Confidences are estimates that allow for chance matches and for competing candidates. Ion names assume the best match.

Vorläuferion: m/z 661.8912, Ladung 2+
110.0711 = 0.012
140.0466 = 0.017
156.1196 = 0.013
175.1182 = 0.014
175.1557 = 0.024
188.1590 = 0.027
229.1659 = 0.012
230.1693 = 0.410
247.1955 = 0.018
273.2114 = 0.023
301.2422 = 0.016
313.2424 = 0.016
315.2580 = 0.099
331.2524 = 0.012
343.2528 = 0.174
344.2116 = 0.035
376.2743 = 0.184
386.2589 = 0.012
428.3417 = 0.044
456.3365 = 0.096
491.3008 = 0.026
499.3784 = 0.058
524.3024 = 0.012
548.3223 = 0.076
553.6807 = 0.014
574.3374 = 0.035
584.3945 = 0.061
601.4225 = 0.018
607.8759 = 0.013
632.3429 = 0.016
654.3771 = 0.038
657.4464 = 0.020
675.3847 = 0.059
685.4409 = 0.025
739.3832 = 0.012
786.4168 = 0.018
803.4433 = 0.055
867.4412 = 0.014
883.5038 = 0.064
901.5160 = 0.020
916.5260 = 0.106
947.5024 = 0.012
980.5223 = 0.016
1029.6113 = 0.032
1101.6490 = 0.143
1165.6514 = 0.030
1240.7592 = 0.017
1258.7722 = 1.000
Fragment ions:
* 230.1693 = tag ion
* 315.2580 = a1
* 343.2528 = b1
* 376.2743 = y1
* 428.3417 = a2
* 456.3365 = b2
* 491.3008 = y2
* 574.3374 = y3-CH4SO
* 584.3945 = b3
* 657.4464 = a4
* 675.3847 = y4-CH4SO
* 685.4409 = b4
* 739.3832 = y4
* 803.4433 = y5-CH4SO
* 867.4412 = y5
* 883.5038 = b6-CH4SO
* 916.5260 = y6-CH4SO
* 947.5024 = b6
* 980.5223 = y6
Peptide call: (+229.16)-LLQTM(+15.99)DK(+229.16) (confidence 75%); else (+229.16)-IIQTM(+15.99)DK(+229.16) (confidence 25%)

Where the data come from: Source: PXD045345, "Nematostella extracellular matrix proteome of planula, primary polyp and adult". Species sampled: Nematostella vectensis. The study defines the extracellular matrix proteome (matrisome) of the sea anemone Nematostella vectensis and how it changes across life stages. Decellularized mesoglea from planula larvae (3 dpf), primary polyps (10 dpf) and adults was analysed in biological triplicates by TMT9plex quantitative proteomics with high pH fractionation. Conditions of this sample: material: decellularized mesoglea (extracellular matrix). The proteins underwent trypsin digestion. Run on Q Exactive.